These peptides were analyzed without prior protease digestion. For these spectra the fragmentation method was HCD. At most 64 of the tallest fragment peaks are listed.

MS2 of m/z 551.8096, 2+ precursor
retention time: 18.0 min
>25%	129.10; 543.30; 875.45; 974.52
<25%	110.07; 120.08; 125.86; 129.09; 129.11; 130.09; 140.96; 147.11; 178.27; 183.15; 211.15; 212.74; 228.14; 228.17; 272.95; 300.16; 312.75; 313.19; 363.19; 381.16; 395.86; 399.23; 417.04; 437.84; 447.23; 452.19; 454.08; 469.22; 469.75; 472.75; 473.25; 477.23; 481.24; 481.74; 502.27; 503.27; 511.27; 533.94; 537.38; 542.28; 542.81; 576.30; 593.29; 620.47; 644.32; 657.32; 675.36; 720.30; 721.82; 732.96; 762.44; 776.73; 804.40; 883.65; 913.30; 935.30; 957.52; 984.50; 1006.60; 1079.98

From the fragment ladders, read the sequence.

Precursor neutral mass is 1101.605 Da (m/z 551.8096, charge state 2+).

y series, C-terminal end first, starting from the mass of water plus a proton (19.018):
y1 147.11: +128.09 = K
y3 363.19: +216.08 = a gap that may be C + L/I, or D + T, or E + S (this step gives no order)
y4 477.23: +114.04 = N
y5 576.30: +99.07 = V
y6 675.36: +99.06 = V
y7 804.40: +129.04 = E
y8 875.45: +71.05 = A
y9 974.52: +99.07 = V
The last y ion falls 128.09 short of MH+, which corresponds to K

What the steps support is KVAEVVN[216.08]K; they leave the rest open.

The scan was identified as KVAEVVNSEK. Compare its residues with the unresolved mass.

216.08 = SE (calculated 216.075)
Calculated mass 1101.603 Da; observed 1101.605 Da.

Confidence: secure, 99%
Annotation: y1-H2O at 129.10, y1-NH3 at 130.09, y1 at 147.11, b2-NH3 at 211.15, b2 at 228.17, internal VAE at 300.16, internal VVN at 313.19, y3 at 363.19, internal VAEV at 399.23, b9-H2O(2+) at 469.75, y4 at 477.23, parent-H2O(2+) at 542.81, parent-NH3(2+) at 543.30, y5 at 576.30, y6 at 675.36, y7 at 804.40, y8 at 875.45, y9 at 974.52